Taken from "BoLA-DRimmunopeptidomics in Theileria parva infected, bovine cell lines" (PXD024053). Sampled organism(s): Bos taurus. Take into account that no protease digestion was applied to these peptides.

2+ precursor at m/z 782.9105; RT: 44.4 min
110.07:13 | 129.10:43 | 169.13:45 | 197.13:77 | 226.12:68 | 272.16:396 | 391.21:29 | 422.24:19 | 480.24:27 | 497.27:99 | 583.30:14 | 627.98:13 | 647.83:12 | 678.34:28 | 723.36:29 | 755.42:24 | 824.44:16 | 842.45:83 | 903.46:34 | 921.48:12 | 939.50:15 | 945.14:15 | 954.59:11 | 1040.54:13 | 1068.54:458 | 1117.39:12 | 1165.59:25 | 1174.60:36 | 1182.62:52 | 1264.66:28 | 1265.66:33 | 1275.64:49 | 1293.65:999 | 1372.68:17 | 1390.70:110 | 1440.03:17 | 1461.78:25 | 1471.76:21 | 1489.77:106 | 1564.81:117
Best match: GPVHPGPLSPEPQPVG (secure)
Modified residues: none | Formula: C71H109N19O21 | Monoisotopic mass: 1563.8045 Da | Precursor mass error: +1.2 ppm | Cleavages seen: 9 of 15 | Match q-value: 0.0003 | Protein: Phosphatidylinositol-4,5-bisphosphate 4-phosphatase (PIP4P1, F6RQE7) | Taxon: Bos taurus | Residues whose order the peaks leave open: G1-H4, P5-L8
Interpreted peaks:
1293.65	b13
1068.54	b11
272.16	y3
1564.81	prec
1390.70	b14
1489.77	b15
497.27	y5
842.45	b9
197.13	int(PV)
226.12	int(PQ)
1275.64	b13-H2O
169.13	int(PV-CO)
1174.60	y12
1265.66	a13
391.21	b4
723.36	y7
480.24	y5-NH3
1165.59	b12
1461.78	a15
755.42	b8
1471.76	b15-H2O
422.24	int(PQPV)
824.44	b9-H2O
939.50	b10
583.30	b12^2
1040.54	a11
110.07	H immonium